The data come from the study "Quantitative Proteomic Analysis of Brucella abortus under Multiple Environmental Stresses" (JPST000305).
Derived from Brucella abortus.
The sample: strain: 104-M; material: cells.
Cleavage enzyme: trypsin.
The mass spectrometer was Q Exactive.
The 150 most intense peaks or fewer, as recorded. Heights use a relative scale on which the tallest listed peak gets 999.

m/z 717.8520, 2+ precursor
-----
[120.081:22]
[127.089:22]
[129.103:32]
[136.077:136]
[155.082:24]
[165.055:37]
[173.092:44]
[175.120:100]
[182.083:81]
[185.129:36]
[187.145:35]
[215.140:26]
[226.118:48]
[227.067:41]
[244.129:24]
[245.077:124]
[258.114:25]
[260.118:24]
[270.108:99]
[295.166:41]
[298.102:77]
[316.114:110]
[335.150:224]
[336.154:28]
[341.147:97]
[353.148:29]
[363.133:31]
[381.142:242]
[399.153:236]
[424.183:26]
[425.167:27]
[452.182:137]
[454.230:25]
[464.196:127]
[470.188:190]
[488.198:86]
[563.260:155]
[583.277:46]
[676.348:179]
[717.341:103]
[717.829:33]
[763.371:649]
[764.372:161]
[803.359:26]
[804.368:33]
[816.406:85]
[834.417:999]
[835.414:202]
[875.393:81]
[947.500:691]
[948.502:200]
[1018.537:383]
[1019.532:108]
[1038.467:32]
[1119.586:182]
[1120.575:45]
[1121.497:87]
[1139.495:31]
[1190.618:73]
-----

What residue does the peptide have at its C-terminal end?
Arginine, symbol R.

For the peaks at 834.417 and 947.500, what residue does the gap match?
The residue matching the gap of 113.083 is leucine or isoleucine (L/I), residue mass 113.084.

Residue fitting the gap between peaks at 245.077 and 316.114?
The gap is 71.037, which matches alanine (A), residue mass 71.037.

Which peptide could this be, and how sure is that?
EDATALASLVEC(cam)R (99%)

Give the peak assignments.
155.08 -> internal-AT-H2O; 173.09 -> internal-AT; 175.12 -> y1+; 185.13 -> internal-AL; 226.12 -> internal-ATA-H2O; 227.07 -> b2-H2O+; 244.13 -> internal-ATA; 245.08 -> b2+; 298.10 -> b3-H2O+; 316.11 -> b3+; 335.15 -> y2+; 336.15 -> y2+ 13C; 399.15 -> b4-H2O+; 464.20 -> y3+; 470.19 -> b5-H2O+; 488.20 -> b5+; 563.26 -> y4+; 583.28 -> b6-H2O+; 676.35 -> y5+; 763.37 -> y6+; 764.37 -> y6+ 13C; 816.41 -> y7-H2O+; 834.42 -> y7+; 835.41 -> y7+ 13C; 947.50 -> y8+; 948.50 -> y8+ 13C; 1018.54 -> y9+; 1019.53 -> y9+ 13C; 1119.59 -> y10+; 1190.62 -> y11+

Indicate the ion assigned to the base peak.
The ion y7+ gives the peak at m/z 834.417; it corresponds to the last 7 residues (ASLVECR), charge 1+.